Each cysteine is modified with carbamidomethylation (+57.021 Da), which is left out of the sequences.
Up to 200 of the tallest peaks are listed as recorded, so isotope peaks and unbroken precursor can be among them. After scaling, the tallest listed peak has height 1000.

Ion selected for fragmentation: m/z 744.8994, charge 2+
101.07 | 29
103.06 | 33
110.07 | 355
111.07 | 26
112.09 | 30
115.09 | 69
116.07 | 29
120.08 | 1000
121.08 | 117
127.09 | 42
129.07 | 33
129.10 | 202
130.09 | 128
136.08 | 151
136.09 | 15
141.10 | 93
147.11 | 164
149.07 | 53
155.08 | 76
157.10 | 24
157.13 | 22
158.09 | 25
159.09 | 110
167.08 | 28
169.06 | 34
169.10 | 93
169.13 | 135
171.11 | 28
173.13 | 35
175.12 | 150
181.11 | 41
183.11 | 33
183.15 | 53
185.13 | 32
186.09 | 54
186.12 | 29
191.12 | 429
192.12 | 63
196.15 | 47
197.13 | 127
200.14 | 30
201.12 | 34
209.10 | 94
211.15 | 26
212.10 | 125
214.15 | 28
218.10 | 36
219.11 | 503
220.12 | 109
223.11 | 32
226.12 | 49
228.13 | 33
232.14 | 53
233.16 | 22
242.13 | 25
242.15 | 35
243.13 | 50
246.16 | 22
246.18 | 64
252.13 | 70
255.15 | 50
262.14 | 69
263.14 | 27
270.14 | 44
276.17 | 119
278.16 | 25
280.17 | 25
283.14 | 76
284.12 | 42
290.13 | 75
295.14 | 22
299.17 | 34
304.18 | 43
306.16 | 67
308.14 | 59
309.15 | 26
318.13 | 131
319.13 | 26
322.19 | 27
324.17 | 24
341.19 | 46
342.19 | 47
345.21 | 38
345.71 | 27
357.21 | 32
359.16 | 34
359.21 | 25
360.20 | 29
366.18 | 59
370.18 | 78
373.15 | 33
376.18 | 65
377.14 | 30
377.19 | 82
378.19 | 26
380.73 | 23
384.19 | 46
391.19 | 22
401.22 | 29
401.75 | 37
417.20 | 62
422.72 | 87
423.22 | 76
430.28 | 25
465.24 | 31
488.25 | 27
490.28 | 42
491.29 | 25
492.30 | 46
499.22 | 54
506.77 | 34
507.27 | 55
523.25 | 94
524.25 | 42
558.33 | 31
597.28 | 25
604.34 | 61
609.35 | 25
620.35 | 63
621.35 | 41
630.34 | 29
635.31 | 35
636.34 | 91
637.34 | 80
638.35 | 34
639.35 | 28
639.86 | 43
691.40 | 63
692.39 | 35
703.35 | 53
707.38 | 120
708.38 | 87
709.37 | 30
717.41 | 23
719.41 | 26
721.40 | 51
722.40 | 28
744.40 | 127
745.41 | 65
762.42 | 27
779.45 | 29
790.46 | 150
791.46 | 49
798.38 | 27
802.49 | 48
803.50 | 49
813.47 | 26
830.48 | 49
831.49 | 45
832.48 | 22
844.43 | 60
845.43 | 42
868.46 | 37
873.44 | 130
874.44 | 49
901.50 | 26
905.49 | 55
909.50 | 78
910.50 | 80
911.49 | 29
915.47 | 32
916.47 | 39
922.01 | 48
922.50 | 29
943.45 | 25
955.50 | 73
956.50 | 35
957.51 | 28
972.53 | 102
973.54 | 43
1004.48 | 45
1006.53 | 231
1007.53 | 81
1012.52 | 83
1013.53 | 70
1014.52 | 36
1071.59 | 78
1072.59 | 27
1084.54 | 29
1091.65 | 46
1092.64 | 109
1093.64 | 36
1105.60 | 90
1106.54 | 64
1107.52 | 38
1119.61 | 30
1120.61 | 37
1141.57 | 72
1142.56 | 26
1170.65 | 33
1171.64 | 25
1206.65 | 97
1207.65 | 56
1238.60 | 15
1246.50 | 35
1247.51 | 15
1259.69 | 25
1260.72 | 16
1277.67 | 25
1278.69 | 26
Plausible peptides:
  GGPATVTDANLFLGR	90%
Modified residues: none | Molecular formula: C65H105N19O21 | Monoisotopic mass: 1487.7732 Da | Share of listed intensity explained: 24% | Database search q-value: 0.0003 | From protein: 5-oxoprolinase (NCU04569, V5INS7) | Taxon: Neurospora crassa | Observed mass: 1487.784 Da | Residues the ladder does not order: G1-P3, N10-L11, F12-L13
Identified fragments:
mz,ion
112.09,immonium R-NH3
120.08,immonium F
121.08,immonium F M+1
158.09,y1-NH3
175.12,y1
212.10,b3
226.12,int(GPA)
232.14,y2
252.13,int(PAT-H2O)
255.15,a4
270.14,int(PAT)
283.14,b4
299.17,int(ANL)
366.18,b5-H2O
384.19,b5
417.20,int(TVTD)
465.24,b6-H2O
492.30,y4
630.34,y12-H2O++
707.38,y14-H2O++
719.41,y6
790.46,y7
791.46,y7 M+1
905.49,y8
1006.53,y9
1007.53,y9 M+1
1105.60,y10
1206.65,y11
1207.65,y11 M+1
1259.69,y12-H2O

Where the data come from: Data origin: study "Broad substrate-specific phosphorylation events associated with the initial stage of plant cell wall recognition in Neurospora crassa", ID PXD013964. organism=Neurospora crassa. Experimental condition: strain: FGSC 2489; genotype: wild type; medium: Vogel's salts, pre-grown on 2% sucrose; treatment: cellobiose; dose: 0.5%; time: 2 minute. Digestion enzyme: trypsin. Measurements were performed with Q Exactive as the instrument.